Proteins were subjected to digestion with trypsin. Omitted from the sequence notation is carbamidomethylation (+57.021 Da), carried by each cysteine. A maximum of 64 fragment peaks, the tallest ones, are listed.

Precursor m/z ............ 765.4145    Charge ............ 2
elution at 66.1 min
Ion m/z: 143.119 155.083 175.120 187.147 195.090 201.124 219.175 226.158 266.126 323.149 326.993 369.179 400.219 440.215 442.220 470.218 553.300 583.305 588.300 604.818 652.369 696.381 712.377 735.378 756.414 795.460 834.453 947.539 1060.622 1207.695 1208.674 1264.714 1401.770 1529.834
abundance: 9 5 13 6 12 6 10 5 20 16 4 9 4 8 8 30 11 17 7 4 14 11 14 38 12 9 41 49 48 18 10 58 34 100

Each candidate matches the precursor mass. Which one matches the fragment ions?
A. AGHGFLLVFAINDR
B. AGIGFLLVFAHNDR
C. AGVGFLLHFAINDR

Choice A, AGHGFLLVFAINDR. Matches among the b and y ions: 14 for A, 2 for B and 5 for C.

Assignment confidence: high
Identified fragments:
175.12 → y1
195.09 → int(GH)
266.13 → b3
323.15 → b4
442.22 → a5
470.22 → b5
583.31 → b6
696.38 → b7
735.38 → y6
756.41 → prec-H2O²⁺
795.46 → b8
834.45 → y7
947.54 → y8
1060.62 → y9
1207.70 → y10
1264.71 → y11
1401.77 → y12
1529.83 → prec